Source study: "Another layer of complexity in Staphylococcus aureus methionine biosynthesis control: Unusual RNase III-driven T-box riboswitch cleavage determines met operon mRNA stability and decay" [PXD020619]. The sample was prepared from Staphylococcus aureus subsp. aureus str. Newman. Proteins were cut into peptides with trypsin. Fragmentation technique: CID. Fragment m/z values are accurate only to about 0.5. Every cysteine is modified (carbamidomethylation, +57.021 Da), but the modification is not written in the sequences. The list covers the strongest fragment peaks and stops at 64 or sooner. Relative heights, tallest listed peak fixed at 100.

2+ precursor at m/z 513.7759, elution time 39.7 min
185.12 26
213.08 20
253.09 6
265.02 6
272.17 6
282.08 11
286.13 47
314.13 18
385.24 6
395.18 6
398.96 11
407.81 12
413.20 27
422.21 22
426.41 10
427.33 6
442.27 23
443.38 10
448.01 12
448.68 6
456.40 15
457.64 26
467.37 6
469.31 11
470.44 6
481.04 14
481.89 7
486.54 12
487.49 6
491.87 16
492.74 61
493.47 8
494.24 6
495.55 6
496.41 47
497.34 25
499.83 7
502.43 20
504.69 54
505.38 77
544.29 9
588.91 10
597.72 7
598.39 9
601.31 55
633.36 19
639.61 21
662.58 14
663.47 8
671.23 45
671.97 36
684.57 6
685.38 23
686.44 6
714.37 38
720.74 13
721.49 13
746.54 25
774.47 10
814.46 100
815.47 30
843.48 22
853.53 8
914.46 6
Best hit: IVEGDQLSR(+10) (prob. 0.99)
Modified residues: a heavy SILAC label on R9; Calculated monoisotopic mass: 1025.5381 Da; Intensity explained: 24%; Source protein: Putative 2-hydroxyacid dehydrogenase SAV2305 (SAV2305, Q99RW8); Order not fixed by the main ion series: I1-V2, G4-Q6, S8-R9
Fragment assignments: y1 or a2 = 185.12, b2 = 213.08, y2 = 272.17, a3 = 314.13, y3 = 385.24, y7++ = 407.81, p-H2O++ = 504.69, y6 = 685.38, y6 13C = 686.44, y7 = 814.46, y7 13C = 815.47